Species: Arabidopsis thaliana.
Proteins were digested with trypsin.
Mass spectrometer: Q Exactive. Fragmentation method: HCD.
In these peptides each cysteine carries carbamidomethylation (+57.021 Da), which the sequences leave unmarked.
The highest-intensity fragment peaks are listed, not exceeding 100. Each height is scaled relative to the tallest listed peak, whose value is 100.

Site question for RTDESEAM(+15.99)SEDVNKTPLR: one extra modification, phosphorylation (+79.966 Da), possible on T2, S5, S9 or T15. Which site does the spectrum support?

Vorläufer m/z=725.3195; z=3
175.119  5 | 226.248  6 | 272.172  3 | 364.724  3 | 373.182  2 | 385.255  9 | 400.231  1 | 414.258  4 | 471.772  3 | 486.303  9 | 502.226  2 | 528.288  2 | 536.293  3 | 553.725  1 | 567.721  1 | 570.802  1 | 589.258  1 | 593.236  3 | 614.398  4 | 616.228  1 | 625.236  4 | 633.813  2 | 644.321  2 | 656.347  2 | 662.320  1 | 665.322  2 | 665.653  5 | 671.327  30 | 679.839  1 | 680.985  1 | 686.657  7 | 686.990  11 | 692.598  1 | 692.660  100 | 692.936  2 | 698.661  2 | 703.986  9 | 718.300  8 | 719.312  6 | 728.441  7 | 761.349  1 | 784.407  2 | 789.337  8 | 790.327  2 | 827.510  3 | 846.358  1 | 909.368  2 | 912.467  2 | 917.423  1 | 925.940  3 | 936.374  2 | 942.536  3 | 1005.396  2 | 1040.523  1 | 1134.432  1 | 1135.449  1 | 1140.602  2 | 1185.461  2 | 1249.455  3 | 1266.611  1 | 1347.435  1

The ion evidence from b6 at 718.300, b7 at 789.337 and b8 at 936.374 matches a modified S9 and not a modification on S5. The ion evidence from y4 at 486.303, y5 at 614.398 and y6 at 728.441 matches a modified S9 and not a modification on T15. Evidence: b3 at 373.182, b6 at 718.300 and b7 at 789.337. Fits S9. Does not fit T2. Localized to S9: RTDESEAM(+15.99)S(+79.97)EDVNKTPLR.

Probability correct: 0.99
Fragment annotation: 175.119 (y1); 364.724 (y6++); 373.182 (b3); 385.255 (y3); 414.258 (y7++); 471.772 (y8++); 486.303 (y4); 502.226 (b4); 536.293 (y9++); 567.721 (b10-H3PO4++); 570.802 (y10-H3PO4++); 589.258 (b5); 614.398 (y5); 625.236 (b11-H3PO4++); 644.321 (y11-H3PO4++); 679.839 (y12-H3PO4++); 692.660 (precursor-H3PO4+++); 703.986 (precursor-CH4SO+++); 718.300 (b6); 719.312 (precursor-H2O+++); 728.441 (y6); 789.337 (b7); 827.510 (y7); 846.358 (b15-H3PO4++); 936.374 (b8); 942.536 (y8); 1005.396 (b9-H3PO4); 1134.432 (b10-H3PO4); 1140.602 (y10-H3PO4); 1249.455 (b11-H3PO4); 1347.435 (b11)